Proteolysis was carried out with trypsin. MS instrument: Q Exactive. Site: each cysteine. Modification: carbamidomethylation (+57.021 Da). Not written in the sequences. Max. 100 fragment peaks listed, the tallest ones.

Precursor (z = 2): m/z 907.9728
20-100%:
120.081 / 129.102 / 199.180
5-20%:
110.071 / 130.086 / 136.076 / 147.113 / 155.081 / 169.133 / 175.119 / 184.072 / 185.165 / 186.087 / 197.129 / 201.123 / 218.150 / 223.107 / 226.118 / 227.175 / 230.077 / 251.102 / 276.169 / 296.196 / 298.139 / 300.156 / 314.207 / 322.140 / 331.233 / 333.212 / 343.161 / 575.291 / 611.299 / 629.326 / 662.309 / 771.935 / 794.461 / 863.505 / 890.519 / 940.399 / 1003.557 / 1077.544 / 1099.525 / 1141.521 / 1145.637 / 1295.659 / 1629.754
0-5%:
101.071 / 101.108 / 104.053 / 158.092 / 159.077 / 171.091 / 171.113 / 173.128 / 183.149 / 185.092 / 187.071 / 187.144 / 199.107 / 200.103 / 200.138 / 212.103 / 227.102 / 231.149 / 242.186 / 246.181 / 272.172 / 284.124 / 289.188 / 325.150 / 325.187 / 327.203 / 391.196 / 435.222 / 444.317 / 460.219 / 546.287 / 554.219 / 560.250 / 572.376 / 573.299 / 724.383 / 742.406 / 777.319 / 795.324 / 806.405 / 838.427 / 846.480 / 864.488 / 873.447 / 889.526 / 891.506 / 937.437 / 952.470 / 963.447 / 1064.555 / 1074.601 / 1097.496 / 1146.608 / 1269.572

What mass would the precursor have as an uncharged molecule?
Taking the proton mass 1.00728 off the m/z and then multiplying by 2 gives 1813.931 Da.

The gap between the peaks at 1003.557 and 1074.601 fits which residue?
The gap is 71.044, which matches alanine (A), residue mass 71.037.

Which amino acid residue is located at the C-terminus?
K = lysine.

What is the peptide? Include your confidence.
NDLGNGVAAGCLTGAILAK, very strong

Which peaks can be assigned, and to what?
y1 at 147.11, y2 at 218.15, y3 at 331.23, y4 at 444.32, y6 at 572.38, y10 at 1003.56, y11 at 1074.60, y12 at 1145.64, b2 at 230.08, b3 at 343.16, y1-H2O at 129.10, y1-NH3 at 130.09, y2-H2O at 200.14, y2-NH3 at 201.12, y3-NH3 at 314.21, b3-H2O at 325.15, b6-NH3 at 554.22, imm K at 101.11